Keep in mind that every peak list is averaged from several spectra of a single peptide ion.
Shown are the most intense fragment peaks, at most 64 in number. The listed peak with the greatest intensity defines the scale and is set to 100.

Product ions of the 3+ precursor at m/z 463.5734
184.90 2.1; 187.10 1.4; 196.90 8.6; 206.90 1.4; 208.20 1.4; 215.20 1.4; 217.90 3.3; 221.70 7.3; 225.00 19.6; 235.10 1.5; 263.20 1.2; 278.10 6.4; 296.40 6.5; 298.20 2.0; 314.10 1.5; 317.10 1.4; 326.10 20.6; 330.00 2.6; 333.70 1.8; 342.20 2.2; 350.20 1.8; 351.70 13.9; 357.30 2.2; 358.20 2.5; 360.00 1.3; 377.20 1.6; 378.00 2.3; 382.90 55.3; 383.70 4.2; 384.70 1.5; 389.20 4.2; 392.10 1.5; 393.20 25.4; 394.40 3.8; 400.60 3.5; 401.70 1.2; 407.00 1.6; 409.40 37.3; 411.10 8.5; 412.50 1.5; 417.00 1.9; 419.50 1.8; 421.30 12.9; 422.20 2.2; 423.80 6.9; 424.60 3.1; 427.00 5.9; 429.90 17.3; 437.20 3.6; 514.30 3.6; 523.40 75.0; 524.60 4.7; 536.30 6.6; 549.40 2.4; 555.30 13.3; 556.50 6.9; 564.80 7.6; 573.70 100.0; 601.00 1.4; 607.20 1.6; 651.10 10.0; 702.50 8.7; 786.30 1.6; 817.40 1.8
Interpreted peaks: y4^2 at 221.70 | b2-H2O at 225.00 | b3-H2O at 326.10 | y6^2 at 351.70 | y10^3 at 382.90 | y7^2 at 409.40 | y9^2 at 523.40 | y5 at 555.30 | y10^2 at 573.70 | y6 at 702.50
ID: ELTLDDFISHAK, probability 99%
Monoisotopic mass: 1387.6983 Da; Intensity explained: 62%; Bonds covered: 6 of 11; Protein match: Uncharacterized protein C11D3.04c (SPAC11D3.04c, Q10083); Location: 42-53

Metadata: The sample under study is from Schizosaccharomyces pombe. Peptide fragmentation: CID. MS2 resolution: low (0.5 m/z tolerance).